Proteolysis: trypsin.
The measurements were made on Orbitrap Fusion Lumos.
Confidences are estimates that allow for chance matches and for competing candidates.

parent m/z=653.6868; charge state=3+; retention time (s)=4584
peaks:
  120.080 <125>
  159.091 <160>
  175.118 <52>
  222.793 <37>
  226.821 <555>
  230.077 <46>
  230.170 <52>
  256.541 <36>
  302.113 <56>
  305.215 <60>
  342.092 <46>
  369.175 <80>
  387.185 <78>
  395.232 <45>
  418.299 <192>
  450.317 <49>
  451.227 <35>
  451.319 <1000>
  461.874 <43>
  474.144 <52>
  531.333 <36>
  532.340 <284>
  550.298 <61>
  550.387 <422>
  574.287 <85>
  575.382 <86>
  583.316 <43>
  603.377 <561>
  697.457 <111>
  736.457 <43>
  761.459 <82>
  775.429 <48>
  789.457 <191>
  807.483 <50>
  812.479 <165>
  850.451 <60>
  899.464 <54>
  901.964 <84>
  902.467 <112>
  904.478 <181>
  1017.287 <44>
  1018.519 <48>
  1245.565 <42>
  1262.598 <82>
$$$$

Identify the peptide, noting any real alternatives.
* [+304.2071]-INAWDNEDFVK[+304.2071] 99%

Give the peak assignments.
120.080 [imm F] | 159.091 [imm W] | 230.077 [DN internal] | 302.113 [WD internal] | 305.215 [tag ion] | 418.299 [b1] | 451.319 [y1] | 474.144 [DNED internal] | 532.340 [b2] | 550.387 [y2] | 575.382 [a3] | 603.377 [b3] | 697.457 [y3] | 761.459 [a4] | 789.457 [b4] | 812.479 [y4] | 904.478 [b5] | 1018.519 [b6] | 1245.565 [b8-NH3] | 1262.598 [b8]

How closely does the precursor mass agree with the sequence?
m/z (calc) = 653.6871; error = -0.5 ppm.